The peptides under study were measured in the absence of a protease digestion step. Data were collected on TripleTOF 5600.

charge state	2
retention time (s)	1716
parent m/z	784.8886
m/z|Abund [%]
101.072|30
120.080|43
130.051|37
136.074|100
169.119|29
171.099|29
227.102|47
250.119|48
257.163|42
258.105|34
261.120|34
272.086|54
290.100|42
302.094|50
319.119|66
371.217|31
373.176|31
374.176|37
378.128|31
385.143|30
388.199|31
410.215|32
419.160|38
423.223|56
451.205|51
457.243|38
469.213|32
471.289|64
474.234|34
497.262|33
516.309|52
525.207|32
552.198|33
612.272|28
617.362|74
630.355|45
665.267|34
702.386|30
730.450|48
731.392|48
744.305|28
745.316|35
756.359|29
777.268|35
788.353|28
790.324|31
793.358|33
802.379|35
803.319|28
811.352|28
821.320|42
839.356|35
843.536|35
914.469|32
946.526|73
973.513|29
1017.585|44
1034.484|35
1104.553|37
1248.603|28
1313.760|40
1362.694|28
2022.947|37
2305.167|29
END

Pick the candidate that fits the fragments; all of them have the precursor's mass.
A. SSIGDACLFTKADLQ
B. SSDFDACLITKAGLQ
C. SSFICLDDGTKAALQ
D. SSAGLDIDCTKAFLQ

B (SSDFDACLITKAGLQ).

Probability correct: 0.99
Interpreted peaks: {"101.072": "immonium Q", "120.080": "immonium F", "130.051": "y1-NH3", "257.163": "internal KAG", "272.086": "b3-H2O", "290.100": "b3", "378.128": "internal DFD", "419.160": "b4-H2O", "516.309": "y5", "552.198": "b5", "617.362": "y6", "730.450": "y7", "821.320": "b8-H2O", "843.536": "y8", "1017.585": "y10"}